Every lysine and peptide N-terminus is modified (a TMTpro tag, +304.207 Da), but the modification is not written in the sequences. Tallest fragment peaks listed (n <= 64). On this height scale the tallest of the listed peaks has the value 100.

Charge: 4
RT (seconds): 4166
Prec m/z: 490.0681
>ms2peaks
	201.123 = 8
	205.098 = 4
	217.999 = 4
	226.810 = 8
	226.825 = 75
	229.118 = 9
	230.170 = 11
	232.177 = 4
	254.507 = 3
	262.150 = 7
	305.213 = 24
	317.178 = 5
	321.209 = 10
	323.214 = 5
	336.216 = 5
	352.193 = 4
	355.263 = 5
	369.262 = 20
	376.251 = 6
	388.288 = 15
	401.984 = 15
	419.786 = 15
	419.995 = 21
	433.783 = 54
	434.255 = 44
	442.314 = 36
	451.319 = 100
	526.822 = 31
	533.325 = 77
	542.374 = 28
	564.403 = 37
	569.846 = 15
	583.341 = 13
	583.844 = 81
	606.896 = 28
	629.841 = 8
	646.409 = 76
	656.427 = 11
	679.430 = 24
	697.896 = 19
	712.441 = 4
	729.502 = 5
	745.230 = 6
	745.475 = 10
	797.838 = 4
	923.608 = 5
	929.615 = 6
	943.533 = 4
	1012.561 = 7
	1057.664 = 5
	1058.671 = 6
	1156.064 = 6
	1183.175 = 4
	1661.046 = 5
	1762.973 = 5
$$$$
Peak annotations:
* 305.213 = whole tag
* 434.255 = b1
* 442.314 = y2 2+
* 451.319 = y1
* 533.325 = b2
* 542.374 = y4 2+
* 606.896 = y5 2+
* 646.409 = b3
* 656.427 = y6 2+
* 745.475 = b4
* 943.533 = b6-H2O
Possible peptides: {"EVLVESLKK": "99%"}
Mods: only the fixed ones
Calculated mass: 1956.2441 Da
Bond coverage: 7 of 8
Protein: Uncharacterized protein (Bd1106, Q6MNX2)
Residues: 36-44
Neutral mass: 1956.243 Da
Order not fixed by the main ion series: S6-L7

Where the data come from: This sample is of Bdellovibrio bacteriovorus HD100 origin. Sample details: strain: HD100 and K-12 MG1655; material: cell pellet; genotype: wild type; medium: Ca/HEPES buffer. Enzyme used for proteolysis: trypsin. The data come from Orbitrap Fusion Lumos.